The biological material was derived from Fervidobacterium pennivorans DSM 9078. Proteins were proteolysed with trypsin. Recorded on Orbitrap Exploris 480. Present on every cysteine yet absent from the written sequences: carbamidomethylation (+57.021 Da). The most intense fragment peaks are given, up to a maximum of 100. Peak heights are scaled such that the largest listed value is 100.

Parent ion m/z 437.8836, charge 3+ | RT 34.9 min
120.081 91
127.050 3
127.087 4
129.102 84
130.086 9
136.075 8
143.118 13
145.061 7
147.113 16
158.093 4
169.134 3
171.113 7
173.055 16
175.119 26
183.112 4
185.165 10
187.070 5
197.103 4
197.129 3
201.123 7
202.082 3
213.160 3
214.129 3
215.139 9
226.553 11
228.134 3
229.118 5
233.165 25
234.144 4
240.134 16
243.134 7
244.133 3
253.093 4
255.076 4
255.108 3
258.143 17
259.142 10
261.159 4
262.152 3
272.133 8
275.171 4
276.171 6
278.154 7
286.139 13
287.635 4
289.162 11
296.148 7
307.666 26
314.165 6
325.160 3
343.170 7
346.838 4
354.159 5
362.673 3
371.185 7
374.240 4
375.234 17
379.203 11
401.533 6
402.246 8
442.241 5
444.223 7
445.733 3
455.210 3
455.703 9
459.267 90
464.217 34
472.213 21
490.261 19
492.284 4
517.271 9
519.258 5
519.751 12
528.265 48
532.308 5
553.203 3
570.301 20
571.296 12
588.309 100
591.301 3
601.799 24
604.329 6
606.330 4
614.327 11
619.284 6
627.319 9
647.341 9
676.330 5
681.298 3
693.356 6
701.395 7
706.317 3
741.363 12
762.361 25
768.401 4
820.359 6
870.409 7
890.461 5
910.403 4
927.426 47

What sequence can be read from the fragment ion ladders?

Precursor (3+) at m/z 437.8836: neutral mass 1310.629 Da.

With water plus a proton (19.018) as the starting point, the y ladder from the C-terminus reads:
y1 147.113: +128.095 = K
y2 278.154: +131.041 = M
y3 379.203: +101.049 = T
y4 492.284: +113.081 = L/I
y5 606.330: +114.046 = N
y6 693.356: +87.026 = S
Step from the final y ion to the whole peptide (MH+): 618.28 = residues not identified by this step

b-ion ladder, read starting at the N-terminus, from a single proton (1.007):
b2 214.129: +213.122 = a gap (could be G + R, or N + V, in either order)
b3 343.170: +129.041 = E
b4 472.213: +129.043 = E
b5 619.284: +147.071 = F
b6 706.317: +87.033 = S
b7 820.359: +114.042 = N

Combined: {213.122}EEFSNLTMK. These steps give only the mass of each gap. L is written for L/I.

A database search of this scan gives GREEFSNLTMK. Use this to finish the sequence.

GR weighs 213.123, for the gap of 213.122.
Calculated mass 1310.629 Da; observed 1310.629 Da.

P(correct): 99%
Assignments: 588.309 -> y5-H2O | 120.081 -> F immonium | 129.102 -> y1-H2O | 472.213 -> b4 | 147.113 -> y1 | 379.203 -> y3 | 130.086 -> y1-NH3 | 278.154 -> y2 | 444.223 -> a4 | 343.170 -> b3 | 619.284 -> b5 | 820.359 -> b7 | 693.356 -> y6 | 676.330 -> y6-NH3 | 492.284 -> y4 | 197.103 -> b2-NH3 | 606.330 -> y5 | 214.129 -> b2 | 325.160 -> b3-H2O | 706.317 -> b6
Likely co-fragmented peptide: DGLEGLNR [z=2] - 173.055 -> b2 | 175.119 -> y1 | 286.139 -> b3 | 289.162 -> y2 | 402.246 -> y3 | 459.267 -> y4 | 701.395 -> y6